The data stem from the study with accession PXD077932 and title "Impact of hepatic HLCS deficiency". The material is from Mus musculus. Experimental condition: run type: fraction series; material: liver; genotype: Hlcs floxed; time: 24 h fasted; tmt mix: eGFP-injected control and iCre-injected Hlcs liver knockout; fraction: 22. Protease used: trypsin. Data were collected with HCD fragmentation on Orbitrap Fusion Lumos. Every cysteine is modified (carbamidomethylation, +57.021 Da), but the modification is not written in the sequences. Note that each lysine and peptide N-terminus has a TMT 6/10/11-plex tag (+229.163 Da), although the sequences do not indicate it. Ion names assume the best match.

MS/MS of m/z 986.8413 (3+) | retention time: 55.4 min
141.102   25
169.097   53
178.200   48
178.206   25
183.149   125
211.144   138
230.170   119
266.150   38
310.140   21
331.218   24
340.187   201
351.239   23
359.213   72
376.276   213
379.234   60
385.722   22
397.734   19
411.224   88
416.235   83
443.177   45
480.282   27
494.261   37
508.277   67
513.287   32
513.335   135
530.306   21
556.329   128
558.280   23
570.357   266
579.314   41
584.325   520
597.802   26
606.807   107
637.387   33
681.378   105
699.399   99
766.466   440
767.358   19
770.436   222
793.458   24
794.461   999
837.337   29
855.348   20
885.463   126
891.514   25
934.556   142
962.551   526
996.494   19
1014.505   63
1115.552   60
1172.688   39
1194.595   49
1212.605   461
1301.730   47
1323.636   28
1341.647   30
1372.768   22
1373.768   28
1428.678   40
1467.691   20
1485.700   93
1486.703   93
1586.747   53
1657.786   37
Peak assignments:
376.276 y1
513.335 y2
570.357 y3
699.399 y4
770.436 y5
385.722 y5++
885.463 y6
1014.505 y7
1115.552 y8
558.280 y8++
1212.605 y9
606.807 y9++
1341.647 y10
1428.678 y11
1485.700 y12
1586.747 y13
1657.786 y14
359.213 b1
416.235 b2
513.287 b3
584.325 b4
681.378 b5
794.461 b6
891.514 b7
962.551 b8
1172.688 b10
1301.730 b11
1372.768 b12
996.494 y7-H2O
1194.595 y9-H2O
597.802 y9-H2O++
1323.636 y10-H2O
1467.691 y12-H2O
331.218 a1
556.329 a4
766.466 a6
934.556 a8
141.102 PA-CO internal
169.097 PA internal
183.149 PI-CO internal
211.144 PI internal
266.150 PAP internal
340.187 PLE internal
379.234 PAPI internal
411.224 APLE internal
443.177 PTED internal
508.277 PAPLE internal
579.314 PAPLEA internal
230.170 whole tag
1373.768 b12 isotope
1486.703 y12 isotope
Possible identities:
1. EGPAPIPAPLEATGSEPTEDAEGHK (confident, 99%)
Mods: only the fixed ones | Elemental formula: C123[13C]8H206N30[15N]2O45 | Calculated mass: 2957.5024 Da | Precursor error: -0.1 ppm | Cleavages seen: 23 of 24 | Protein match: Na(+)/H(+) exchange regulatory cofactor NHE-RF3 (Pdzk1, Q9JIL4) | Position in protein: 351-375 | Species: Mus musculus | Order taken from the database: P9-L10